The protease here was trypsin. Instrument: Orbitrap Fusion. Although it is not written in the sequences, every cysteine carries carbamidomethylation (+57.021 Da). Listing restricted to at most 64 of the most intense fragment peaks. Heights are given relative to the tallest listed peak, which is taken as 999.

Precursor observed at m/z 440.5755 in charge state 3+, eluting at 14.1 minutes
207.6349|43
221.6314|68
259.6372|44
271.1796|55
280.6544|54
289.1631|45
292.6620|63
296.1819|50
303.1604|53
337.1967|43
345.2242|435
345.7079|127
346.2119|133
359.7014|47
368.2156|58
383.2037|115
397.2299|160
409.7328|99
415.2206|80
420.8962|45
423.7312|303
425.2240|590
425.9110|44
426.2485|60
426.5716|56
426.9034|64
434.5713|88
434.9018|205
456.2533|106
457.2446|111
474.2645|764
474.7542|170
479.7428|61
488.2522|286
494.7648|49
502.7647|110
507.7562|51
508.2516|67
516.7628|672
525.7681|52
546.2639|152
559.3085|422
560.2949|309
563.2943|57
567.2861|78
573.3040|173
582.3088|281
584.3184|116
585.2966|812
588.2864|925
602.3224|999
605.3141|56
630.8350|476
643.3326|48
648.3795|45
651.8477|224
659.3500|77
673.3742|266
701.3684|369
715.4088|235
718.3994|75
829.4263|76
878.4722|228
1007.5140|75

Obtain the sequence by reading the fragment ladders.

In neutral form, the 3+ precursor at m/z 440.5755 has a mass of 1318.705 Da.

y ions: C-terminus first, starting mass water plus a proton (19.018):
y(n) 345.2242: +326.2064 = a stretch of undetermined residues
y(n) 474.2645: +129.0403 = E
y(n) 602.3224: +128.0579 = Q
y(n) 715.4088: +113.0864 = L/I
y(n) 878.4722: +163.0634 = Y
y(n) 1007.5140: +129.0418 = E
End of the y ladder to MH+: 312.20 = maybe R + R

b series read N-terminus first; origin at a proton (1.007):
b(n) 605.3141: +604.3068 = a stretch of undetermined residues
b(n) 718.3994: +113.0853 = L/I

Result: [312.20 Da]EYLQE[326.2064 Da], incomplete where a mass is shown. Read L as L or I.

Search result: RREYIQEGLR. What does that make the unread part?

RR weighs 312.202, for the gap of 312.20.
GLR weighs 326.207, for the gap of 326.2064.
Its calculated mass is 1318.711 Da, and the precursor gives 1318.705.

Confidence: firm, 99%
Fragment annotation:
y3	345.2242
y4	474.2645
y5	602.3224
y6	715.4088
y7	878.4722
y8	1007.5140
y9++	582.3088
b3++	221.6314
b4	605.3141
b4++	303.1604
b5	718.3994
b5++	359.7014
b6++	423.7312
b7++	488.2522
b8++	516.7628
b9++	573.3040
y2-NH3	271.1796
y4-H2O	456.2533
y4-NH3	457.2446
y5-H2O	584.3184
y5-NH3	585.2966
y5-H2O++	292.6620
b2-NH3	296.1819
b3-NH3	425.2240
b4-NH3	588.2864
b5-NH3	701.3684
b6-NH3	829.4263
b6-NH3++	415.2206
b7-NH3++	479.7428
b8-H2O++	507.7562
b8-NH3++	508.2516
p-H2O+++	434.5713
p-NH3+++	434.9018